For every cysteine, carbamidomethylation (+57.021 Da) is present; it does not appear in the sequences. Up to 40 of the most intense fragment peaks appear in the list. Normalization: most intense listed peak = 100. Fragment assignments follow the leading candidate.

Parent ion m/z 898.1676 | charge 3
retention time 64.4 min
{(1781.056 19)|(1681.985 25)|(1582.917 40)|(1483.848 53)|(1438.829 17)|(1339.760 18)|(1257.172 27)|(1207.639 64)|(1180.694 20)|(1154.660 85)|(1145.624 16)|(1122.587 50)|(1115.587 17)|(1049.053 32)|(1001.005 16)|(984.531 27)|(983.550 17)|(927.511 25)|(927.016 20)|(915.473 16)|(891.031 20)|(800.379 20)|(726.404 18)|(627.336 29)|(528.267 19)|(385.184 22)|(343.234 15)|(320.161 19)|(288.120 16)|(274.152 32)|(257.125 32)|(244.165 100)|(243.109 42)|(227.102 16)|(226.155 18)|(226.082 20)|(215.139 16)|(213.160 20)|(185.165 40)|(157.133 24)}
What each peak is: y2 +PK 244.165; y3 +V 343.234; y14 1483.848; y15 +V 1582.917; y16 +V 1681.985; y17 +V 1781.056; y17++ 891.031; y22++ 1154.660; b3 +AAN 257.125; b4 +Q 385.184; y2-H2O 226.155; internal-PESTI 528.267; internal-PESTIV 627.336
Assignment: AANQPESTIVVVGTVTDDARLLVVPK - 90%
Monoisotopic mass: 2691.4807 Da
Error: +0.1 ppm
Bond coverage: 8 of 25
From protein: Large ribosomal subunit protein eL18 (RpL18, Q9VS34)
Residues: 72-97
Species: Drosophila melanogaster
Precursor neutral mass: 2691.481 Da
Order taken from the database: A1-N3, P5-I9, G13-V23, P25-K26

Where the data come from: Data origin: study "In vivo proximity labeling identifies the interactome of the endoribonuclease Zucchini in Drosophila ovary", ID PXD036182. Sampled organism(s): Drosophila melanogaster. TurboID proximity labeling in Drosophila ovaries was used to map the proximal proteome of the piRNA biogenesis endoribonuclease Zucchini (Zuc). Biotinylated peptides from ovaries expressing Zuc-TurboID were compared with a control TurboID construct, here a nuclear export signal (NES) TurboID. Sample details: material: ovary; genotype: transgenic Zucchini-TurboID; treatment: bait: Zucchini-TurboID; extract: streptavidin-enriched biotinylated peptides. The sample was digested using trypsin. Tandem mass spectra were obtained on Orbitrap Eclipse by means of HCD fragmentation.